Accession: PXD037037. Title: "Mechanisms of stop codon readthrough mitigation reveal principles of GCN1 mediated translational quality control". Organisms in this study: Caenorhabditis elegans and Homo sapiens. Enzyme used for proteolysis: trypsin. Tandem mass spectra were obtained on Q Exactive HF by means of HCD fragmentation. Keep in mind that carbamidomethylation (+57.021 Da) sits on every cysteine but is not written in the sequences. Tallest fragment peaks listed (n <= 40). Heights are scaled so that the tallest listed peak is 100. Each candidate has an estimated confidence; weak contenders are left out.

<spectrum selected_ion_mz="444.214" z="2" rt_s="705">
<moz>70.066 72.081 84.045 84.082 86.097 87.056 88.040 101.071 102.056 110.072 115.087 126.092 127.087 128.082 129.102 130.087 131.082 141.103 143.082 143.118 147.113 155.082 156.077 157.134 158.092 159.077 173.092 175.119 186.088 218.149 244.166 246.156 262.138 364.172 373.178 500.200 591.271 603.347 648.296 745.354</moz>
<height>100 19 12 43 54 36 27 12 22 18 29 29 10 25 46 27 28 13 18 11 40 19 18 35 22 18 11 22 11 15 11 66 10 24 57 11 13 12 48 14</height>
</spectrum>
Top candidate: AAPGTEDAR, probability 99%
Modified residues: none | Formula: C35H58N12O15 | Calculated mass: 886.4145 Da | Share of listed intensity explained: 46% | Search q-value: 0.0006 | Source protein: Spliceosome associated factor 3, U4/U6 recycling protein (sart-3, Q17430) | Protein positions: 585-593 | Species: Caenorhabditis elegans | Stretches of unproven order: T5-D7
Matched peaks: 70.066 = imm(P) | 84.045 = imm(E-18) | 88.040 = imm(D) | 102.056 = imm(E) | 115.087 = a2 | 143.082 = b2 | 158.092 = y1-17 | 175.119 = y1 | 246.156 = y2 | 364.172 = y7-18^2+ | 373.178 = y7^2+ | 500.200 = PGTED internal | 591.271 = y5 | 648.296 = y6 | 745.354 = y7